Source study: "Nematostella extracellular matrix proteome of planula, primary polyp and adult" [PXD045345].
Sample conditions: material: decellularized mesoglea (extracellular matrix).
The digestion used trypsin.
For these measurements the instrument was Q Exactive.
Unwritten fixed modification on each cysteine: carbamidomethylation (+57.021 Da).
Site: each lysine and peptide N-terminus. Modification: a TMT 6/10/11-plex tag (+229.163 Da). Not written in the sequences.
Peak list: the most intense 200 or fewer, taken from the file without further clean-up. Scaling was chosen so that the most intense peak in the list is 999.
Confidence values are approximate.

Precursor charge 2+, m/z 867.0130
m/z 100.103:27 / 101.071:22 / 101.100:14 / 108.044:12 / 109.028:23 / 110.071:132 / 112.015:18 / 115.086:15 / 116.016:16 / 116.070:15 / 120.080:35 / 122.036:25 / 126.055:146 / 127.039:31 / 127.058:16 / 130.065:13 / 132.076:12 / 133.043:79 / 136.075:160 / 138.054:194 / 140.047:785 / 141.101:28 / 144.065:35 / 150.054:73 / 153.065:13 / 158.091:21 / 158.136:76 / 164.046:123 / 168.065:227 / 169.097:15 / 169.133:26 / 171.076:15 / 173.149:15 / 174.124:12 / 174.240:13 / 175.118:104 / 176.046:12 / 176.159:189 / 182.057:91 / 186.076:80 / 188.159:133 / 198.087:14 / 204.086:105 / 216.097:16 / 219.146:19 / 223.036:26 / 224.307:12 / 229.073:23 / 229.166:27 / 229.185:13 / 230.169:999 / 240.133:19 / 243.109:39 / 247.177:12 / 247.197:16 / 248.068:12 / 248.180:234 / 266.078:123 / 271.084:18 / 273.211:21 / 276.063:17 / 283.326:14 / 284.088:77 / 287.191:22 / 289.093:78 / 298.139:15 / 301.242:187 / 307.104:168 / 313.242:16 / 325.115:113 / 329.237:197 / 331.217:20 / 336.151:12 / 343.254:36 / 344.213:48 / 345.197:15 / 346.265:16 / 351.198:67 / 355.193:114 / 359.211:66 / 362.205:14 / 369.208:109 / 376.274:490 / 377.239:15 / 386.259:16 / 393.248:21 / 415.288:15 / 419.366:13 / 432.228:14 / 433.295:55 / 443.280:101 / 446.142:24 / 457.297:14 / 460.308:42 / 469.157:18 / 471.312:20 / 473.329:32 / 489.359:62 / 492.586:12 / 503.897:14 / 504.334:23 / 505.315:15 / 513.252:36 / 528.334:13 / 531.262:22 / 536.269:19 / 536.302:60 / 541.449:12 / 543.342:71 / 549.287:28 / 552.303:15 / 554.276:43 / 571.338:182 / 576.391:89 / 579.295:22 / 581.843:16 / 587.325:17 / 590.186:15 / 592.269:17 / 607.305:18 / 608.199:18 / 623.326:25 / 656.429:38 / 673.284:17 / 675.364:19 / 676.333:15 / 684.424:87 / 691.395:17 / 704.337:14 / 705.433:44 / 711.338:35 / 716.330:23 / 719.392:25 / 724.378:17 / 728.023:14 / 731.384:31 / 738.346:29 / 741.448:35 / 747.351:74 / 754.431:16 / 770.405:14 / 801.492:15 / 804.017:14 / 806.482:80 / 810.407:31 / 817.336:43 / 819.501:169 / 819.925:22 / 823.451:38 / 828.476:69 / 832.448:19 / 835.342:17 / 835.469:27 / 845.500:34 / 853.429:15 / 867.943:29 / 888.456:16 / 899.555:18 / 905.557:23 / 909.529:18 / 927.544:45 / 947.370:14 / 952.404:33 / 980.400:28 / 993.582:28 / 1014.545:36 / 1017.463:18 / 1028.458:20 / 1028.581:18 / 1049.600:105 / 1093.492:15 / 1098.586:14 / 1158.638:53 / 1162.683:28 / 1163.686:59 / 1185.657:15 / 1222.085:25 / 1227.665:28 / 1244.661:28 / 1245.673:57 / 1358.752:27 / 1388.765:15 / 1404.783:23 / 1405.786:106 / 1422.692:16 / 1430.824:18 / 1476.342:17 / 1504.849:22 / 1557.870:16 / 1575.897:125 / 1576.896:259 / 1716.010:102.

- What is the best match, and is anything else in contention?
  * VNQIGSVTESIK: 99%

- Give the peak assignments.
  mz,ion
376.274,y1
489.359,y2
576.391,y3
705.433,y4
806.482,y5
905.557,y6
1049.600,y8
1162.683,y9
581.843,y9^2
1404.783,y11
329.237,b1
443.280,b2
571.338,b3
684.424,b4
741.448,b5
828.476,b6
927.544,b7
1028.581,b8
1244.661,b10
909.529,b7-H2O
301.242,a1
415.288,a2
543.342,a3
656.429,a4
899.555,a7
101.071,Q immonium
230.169,intact tag

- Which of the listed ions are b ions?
  b1, b2, b3, b4, b5, b6, b7, b8 and b10.

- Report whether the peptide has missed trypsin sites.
  None were missed.

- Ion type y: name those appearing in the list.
  y1, y2, y3, y4, y5, y6, y8, y9 and y11.

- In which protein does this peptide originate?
  Enolase (NEMVEDRAFT_v1g229475, A7S5Z0), residues 345 to 356.